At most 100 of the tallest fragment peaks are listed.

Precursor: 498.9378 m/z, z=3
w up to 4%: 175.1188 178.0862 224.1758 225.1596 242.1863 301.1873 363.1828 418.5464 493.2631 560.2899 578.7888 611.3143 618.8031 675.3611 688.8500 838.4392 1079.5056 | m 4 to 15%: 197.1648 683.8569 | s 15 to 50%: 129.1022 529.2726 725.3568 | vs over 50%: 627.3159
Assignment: KIPVREQDPQER (confidence 0.90)
Precursor error: -2.3 ppm; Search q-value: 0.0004; Species: Enterocloster citroniae; Stretches of unproven order: V4-D8, P9-E11
What each peak is: 175.1188 = y1, 224.1758 = b2-H2O, 225.1596 = b2-NH3, 242.1863 = b2, 418.5464 = y10^3, 493.2631 = precursor-NH3^3, 529.2726 = y4, 578.7888 = y9^2, 618.8031 = y10-NH3^2, 627.3159 = y10^2, 683.8569 = y11^2, 725.3568 = internal-PVREQD

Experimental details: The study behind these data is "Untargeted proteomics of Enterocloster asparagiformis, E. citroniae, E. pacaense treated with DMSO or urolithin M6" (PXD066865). Experimental condition: material: cell lysate; treatment: vehicle (DMSO); time: 4 h. Protein digestion was performed with trypsin. Instrument: Orbitrap Fusion.